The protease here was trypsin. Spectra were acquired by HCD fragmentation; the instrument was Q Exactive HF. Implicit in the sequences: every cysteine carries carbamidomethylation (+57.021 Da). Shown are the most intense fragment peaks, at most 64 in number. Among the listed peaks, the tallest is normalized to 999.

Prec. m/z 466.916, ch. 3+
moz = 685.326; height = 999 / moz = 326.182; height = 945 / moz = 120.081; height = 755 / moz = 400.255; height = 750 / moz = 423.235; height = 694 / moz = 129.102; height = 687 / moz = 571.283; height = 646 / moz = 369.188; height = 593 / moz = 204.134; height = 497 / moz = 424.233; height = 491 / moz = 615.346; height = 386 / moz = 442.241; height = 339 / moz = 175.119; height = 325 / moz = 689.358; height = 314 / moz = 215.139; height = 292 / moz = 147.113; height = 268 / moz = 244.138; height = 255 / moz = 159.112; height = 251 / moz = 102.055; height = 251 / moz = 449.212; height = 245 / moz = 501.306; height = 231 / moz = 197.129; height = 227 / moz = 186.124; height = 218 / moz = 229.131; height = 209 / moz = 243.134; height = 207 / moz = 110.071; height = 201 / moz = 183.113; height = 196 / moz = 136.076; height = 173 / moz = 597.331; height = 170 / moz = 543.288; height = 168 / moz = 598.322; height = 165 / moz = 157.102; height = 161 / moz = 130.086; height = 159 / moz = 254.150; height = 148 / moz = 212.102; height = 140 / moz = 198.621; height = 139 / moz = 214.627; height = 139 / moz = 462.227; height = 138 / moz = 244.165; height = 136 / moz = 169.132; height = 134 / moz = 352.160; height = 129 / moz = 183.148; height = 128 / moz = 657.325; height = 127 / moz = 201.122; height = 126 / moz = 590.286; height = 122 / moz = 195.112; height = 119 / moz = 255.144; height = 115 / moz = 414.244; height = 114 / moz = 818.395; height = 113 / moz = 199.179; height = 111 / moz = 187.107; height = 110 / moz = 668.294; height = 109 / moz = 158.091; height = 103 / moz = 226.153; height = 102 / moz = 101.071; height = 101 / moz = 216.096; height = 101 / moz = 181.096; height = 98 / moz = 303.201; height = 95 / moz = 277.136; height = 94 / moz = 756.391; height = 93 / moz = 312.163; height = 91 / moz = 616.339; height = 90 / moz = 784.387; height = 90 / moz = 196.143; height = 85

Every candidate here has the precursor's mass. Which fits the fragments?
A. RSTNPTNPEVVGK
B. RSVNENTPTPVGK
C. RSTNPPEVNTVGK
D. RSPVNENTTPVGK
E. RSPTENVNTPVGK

Select E (RSPTENVNTPVGK).

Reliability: confident, 99%
Peak assignments:
immonium E 102.06
y1-H2O 129.10
y1-NH3 130.09
y1 147.11
y2-H2O 186.12
y2-NH3 187.11
y2 204.13
b2 244.14
PVG internal 254.15
y3 303.20
y4 400.26
a4 414.24
b4-H2O 424.23
b4 442.24
y5 501.31
a5 543.29
b5 571.28
y6-H2O 597.33
y6-NH3 598.32
y6 615.35
b6-NH3 668.29
b6 685.33
b7 784.39